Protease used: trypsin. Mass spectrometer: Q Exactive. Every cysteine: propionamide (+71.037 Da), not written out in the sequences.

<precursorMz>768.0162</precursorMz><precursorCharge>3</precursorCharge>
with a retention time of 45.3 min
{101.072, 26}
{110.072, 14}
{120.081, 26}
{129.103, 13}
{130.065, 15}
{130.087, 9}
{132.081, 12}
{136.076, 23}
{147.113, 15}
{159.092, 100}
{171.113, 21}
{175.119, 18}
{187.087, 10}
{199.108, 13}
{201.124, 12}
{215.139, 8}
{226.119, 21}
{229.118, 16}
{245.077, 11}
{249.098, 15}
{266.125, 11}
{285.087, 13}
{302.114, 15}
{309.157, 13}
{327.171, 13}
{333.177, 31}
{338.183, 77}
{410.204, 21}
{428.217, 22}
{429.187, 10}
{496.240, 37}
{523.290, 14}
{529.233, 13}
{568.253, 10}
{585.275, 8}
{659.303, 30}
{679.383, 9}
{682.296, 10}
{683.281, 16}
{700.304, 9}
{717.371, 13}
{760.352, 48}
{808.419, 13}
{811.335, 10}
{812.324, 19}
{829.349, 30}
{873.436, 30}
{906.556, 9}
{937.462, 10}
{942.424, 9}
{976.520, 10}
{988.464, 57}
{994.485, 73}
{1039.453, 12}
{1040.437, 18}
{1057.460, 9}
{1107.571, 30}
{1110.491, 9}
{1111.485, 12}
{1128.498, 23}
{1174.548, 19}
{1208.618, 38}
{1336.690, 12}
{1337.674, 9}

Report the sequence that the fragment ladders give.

At charge 3+, a precursor m/z of 768.0162 gives a neutral mass of 2301.027 Da.

y ladder from the C-terminus, baseline water + proton = 19.018:
y1 147.113: +128.095 = K
y? 333.177: +186.064 = a gap that may be W, or A + D, or E + G (this step gives no order)
y? 496.240: +163.063 = Y
y? 659.303: +163.063 = Y
y? 760.352: +101.049 = T
y? 873.436: +113.084 = L/I
y? 988.464: +115.028 = D
y? 1174.548: +186.084 = W
Last y -> MH+ (whole peptide): 1127.49 = an unresolved gap

b series, read from the N-terminus, beginning at a proton (1.007):
b2 266.125: +265.118 = a gap that may be H + Q (this step gives no order)
b3 429.187: +163.062 = Y
b? 585.275: +156.088 = a gap that may be R, or G + V (this step gives no order)
b? 700.304: +115.029 = D
b? 829.349: +129.045 = E
b? 942.424: +113.075 = L/I
b? 1057.460: +115.036 = D
b? 1128.498: +71.038 = A

Result: {265.118}Y{156.088}DELDAWDLTYY{186.064}K, incomplete where a mass is shown. Read L as L or I.

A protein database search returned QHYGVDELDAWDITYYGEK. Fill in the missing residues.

265.118 = QH (calculated 265.117)
156.088 = GV (calculated 156.090)
186.064 = GE (calculated 186.064)
Peptide mass: 2301.023 Da (calculated).

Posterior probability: 99%
Peaks accounted for: a1+ = 101.072, H immonium = 110.072, y1-H2O+ = 129.103, y1-NH3+ = 130.087, Y immonium = 136.076, y1+ = 147.113, W immonium = 159.092, int. LD-CO = 201.124, int. IT = 215.139, int. LD = 229.118, int. DE = 245.077, b2-NH3+ = 249.098, b2+ = 266.125, int. WD = 302.114, y3+ = 333.177, y7-H2O++ = 428.217, b3+ = 429.187, y4+ = 496.240, b9++ = 529.233, b5-NH3+ = 568.253, b5+ = 585.275, y5+ = 659.303, b6-H2O+ = 682.296, b6-NH3+ = 683.281, b6+ = 700.304, y6+ = 760.352, b7-H2O+ = 811.335, b7-NH3+ = 812.324, b7+ = 829.349, y7+ = 873.436, b8+ = 942.424, y8+ = 988.464, b9-H2O+ = 1039.453, b9-NH3+ = 1040.437, b9+ = 1057.460, b10-H2O+ = 1110.491, b10-H2O+ M+1 = 1111.485, b10+ = 1128.498, y9+ = 1174.548
Probably mixed in: TPQTIGEELLDYR (2+, m/z 767.89): y1+ = 175.119, b2+ = 199.108, y2+ = 338.183, y6+ = 808.419, y7+ = 937.462, y8+ = 994.485, y9+ = 1107.571, y10+ = 1208.618